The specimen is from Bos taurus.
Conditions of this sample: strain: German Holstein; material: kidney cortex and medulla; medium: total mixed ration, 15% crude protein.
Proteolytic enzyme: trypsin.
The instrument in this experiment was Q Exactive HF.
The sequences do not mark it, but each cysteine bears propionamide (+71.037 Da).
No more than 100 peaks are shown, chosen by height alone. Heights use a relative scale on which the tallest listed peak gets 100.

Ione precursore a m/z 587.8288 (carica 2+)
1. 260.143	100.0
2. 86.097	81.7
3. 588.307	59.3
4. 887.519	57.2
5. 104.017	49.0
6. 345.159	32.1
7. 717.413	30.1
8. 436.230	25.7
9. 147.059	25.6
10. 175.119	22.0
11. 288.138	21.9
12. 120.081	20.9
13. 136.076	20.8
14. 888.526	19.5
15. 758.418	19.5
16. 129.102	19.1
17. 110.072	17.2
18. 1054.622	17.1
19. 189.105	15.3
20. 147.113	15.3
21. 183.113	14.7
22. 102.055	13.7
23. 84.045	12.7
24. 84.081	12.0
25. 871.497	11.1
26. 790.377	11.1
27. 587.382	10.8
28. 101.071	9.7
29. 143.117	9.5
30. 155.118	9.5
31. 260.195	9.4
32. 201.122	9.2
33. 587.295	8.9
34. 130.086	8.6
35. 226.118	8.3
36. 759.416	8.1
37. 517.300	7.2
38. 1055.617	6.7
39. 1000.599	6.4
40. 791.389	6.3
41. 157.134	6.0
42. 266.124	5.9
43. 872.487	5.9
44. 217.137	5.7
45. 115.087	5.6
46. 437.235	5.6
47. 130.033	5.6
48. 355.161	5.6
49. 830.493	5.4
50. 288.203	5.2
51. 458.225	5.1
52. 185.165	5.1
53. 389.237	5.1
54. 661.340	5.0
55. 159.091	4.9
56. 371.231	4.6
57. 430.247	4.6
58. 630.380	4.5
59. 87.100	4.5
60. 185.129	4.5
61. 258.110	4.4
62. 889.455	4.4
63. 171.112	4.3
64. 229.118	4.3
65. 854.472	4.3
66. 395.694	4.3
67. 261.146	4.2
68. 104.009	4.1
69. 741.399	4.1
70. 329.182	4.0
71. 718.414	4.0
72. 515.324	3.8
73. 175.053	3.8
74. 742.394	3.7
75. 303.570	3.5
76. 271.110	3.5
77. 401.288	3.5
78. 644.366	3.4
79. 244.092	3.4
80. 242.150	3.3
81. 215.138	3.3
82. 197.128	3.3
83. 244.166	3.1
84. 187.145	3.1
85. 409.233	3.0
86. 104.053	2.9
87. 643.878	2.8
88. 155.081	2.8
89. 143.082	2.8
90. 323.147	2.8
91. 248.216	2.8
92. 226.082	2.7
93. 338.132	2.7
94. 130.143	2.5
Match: CLGISLQELK - 99%
Formula: C51H91N13O16S
Calculated mass: 1173.6427 Da
Error: +0.3 ppm
Share of listed intensity explained: 52%
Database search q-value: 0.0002
Protein match: N-acetylgalactosamine kinase (GALK2, A0AAA9SZH8)
Species: Bos taurus
Measured neutral mass: 1173.643 Da
Ion assignments: 84.045 -> imm E-H2O | 84.081 -> imm K-NH3 | 86.097 -> imm L/I | 87.100 -> imm L/I isotope | 101.071 -> imm Q | 102.055 -> imm E | 129.102 -> y1-H2O | 130.086 -> y1-NH3 | 143.117 -> int. LG-CO | 147.059 -> a1 | 147.113 -> y1 | 171.112 -> int. LG | 183.113 -> int. IS-H2O | 201.122 -> int. IS | 242.150 -> int. LQ | 258.110 -> int. QE | 260.143 -> a2 | 260.195 -> y2 | 261.146 -> a2 isotope | 288.138 -> b2 | 329.182 -> int. SLQ | 345.159 -> b3 | 371.231 -> y3-H2O | 389.237 -> y3 | 458.225 -> int. SLQE | 517.300 -> y4 | 630.380 -> y5 | 717.413 -> y6 | 718.414 -> y6 isotope | 830.493 -> y7 | 887.519 -> y8 | 888.526 -> y8 isotope | 1000.599 -> y9